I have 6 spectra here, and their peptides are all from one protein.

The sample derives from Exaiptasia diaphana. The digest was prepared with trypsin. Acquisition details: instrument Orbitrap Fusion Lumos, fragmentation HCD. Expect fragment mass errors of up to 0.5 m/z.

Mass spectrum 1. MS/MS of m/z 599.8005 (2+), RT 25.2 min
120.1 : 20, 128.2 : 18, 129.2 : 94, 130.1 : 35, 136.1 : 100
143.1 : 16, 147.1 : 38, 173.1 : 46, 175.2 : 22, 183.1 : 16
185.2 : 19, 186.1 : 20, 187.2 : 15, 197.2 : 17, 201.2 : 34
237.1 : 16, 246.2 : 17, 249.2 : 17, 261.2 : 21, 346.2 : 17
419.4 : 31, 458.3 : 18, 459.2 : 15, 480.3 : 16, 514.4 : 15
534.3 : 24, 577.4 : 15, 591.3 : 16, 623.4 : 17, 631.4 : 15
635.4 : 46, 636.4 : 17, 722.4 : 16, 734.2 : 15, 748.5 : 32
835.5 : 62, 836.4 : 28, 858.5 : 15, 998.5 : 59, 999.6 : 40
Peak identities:
mz,ion
147.1,y1
261.2,y3
419.4,y5
534.3,y6
635.4,y7
748.5,y8
835.5,y9
998.5,y10
201.2,b2
129.2,y1-H2O
186.1,y2-H2O
183.1,b2-H2O
346.2,b3-H2O
173.1,a2
136.1,imm Y
636.4,y7+i
836.4,y9+i
999.6,y10+i
Top candidate: VTYSLTDSAGGK - secure, 99%

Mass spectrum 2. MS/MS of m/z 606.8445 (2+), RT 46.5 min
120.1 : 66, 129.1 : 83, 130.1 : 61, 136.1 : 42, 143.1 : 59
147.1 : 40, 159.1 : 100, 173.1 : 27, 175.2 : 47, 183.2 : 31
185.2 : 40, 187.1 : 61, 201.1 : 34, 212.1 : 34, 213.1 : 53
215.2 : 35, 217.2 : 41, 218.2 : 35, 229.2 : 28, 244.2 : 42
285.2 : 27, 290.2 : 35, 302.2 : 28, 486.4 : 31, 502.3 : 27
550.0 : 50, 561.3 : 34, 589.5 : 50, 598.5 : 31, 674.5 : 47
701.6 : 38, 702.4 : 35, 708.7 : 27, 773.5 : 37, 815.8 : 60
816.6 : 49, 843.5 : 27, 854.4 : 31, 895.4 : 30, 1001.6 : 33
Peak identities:
mz,ion
147.1,y1
218.2,y2
561.3,y5
674.5,y6
773.5,y7
1001.6,y9
550.0,y10²⁺
212.1,b2
129.1,y1-H2O
Top candidate: NPDIVLTIEAK - secure, 99%

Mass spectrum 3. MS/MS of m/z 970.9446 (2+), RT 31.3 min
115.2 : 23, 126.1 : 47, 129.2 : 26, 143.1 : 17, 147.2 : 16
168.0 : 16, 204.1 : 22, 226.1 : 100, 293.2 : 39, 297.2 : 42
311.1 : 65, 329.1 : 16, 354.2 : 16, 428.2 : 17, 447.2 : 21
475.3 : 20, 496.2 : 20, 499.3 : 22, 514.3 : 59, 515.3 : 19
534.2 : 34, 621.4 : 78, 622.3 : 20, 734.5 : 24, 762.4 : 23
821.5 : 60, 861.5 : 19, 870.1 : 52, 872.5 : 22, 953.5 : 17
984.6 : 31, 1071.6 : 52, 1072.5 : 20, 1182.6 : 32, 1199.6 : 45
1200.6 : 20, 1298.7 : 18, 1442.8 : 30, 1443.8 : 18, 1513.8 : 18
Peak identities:
mz,ion
147.2,y1
447.2,y4
534.2,y5
621.4,y6
734.5,y7
821.5,y8
984.6,y9
1071.6,y10
1199.6,y11
1298.7,y12
1442.8,y14
1513.8,y15
870.1,y17²⁺
428.2,b4
499.3,b5
129.2,y1-H2O
1182.6,y11-NH3
622.3,y6+i
1072.5,y10+i
1200.6,y11+i
1443.8,y14+i
Top candidate: DSPQAGSVQSYSISSGNEK - secure, 99%

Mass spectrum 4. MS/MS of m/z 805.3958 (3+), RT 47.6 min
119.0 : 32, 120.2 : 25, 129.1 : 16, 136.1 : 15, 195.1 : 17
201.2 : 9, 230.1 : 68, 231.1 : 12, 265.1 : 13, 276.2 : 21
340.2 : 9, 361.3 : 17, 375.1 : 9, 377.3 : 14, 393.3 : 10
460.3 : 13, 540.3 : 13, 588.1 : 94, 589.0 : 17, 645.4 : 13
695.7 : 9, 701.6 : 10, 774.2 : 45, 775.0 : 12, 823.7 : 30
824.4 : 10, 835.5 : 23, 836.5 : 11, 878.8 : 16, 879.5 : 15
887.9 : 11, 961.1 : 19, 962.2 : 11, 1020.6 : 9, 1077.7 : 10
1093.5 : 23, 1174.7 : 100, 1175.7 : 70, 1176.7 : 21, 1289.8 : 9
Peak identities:
mz,ion
361.3,y3
460.3,y4
835.5,y7
1020.6,y9
1077.7,y10
1174.7,y11
588.1,y11²⁺
1289.8,y12
645.4,y12²⁺
774.2,y15²⁺
823.7,y16²⁺
887.9,y17²⁺
961.1,y18²⁺
1093.5,y20²⁺
230.1,b2
393.3,b3
375.1,b3-H2O
136.1,imm Y
836.5,y7+i
1175.7,y11+i
Top candidate: TQYTFQVGAEDPGGKNNFVSVR - secure, 99%

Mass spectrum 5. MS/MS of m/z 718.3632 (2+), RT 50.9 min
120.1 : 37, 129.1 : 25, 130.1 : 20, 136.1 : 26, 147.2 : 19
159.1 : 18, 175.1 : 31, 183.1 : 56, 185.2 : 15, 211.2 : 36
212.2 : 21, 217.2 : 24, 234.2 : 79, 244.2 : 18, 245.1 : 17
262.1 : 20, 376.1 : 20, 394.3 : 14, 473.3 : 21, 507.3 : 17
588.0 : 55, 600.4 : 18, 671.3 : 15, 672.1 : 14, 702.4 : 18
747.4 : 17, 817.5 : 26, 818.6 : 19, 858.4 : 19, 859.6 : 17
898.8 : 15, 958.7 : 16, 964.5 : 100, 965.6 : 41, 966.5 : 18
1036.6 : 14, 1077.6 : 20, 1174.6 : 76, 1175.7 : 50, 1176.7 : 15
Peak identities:
mz,ion
147.2,y1
702.4,y6
817.5,y7
964.5,y8
1077.6,y9
1174.6,y10
588.0,y10²⁺
262.1,b2
129.1,y1-H2O
244.2,b2-H2O
234.2,a2
120.1,imm F
965.6,y8+i
1175.7,y10+i
Top candidate: NFPIFDEQQVAK - secure, 99%

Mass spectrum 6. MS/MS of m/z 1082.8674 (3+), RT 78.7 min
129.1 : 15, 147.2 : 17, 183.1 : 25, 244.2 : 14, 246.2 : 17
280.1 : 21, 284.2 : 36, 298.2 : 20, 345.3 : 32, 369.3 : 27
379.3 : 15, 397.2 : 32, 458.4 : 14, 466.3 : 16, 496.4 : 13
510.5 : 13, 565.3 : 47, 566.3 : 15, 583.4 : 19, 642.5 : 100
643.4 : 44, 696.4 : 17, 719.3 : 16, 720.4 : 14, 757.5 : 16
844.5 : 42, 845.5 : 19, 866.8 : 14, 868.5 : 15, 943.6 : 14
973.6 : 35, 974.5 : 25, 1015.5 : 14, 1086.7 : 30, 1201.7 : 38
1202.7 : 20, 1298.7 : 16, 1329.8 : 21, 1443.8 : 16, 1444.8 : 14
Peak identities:
mz,ion
147.2,y1
246.2,y2
345.3,y3
458.4,y4
642.5,y6
757.5,y7
844.5,y8
973.6,y9
1086.7,y10
1201.7,y11
1329.8,y13
1443.8,y14
284.2,b3
397.2,b4
583.4,b6
696.4,b7
868.5,b9
1015.5,b10
129.1,y1-H2O
466.3,b5-H2O
369.3,a4
379.3,b4-H2O or y7²⁺
565.3,b6-H2O or b12²⁺
643.4,y6+i
845.5,y8+i
974.5,y9+i
1202.7,y11+i
1444.8,y14+i
Top candidate: DAPISVLGDFGGC[+57.0215]ISGASVNGADLESDPSIVVK - secure, 98%

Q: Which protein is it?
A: Uncharacterized protein (A0A913X7I8).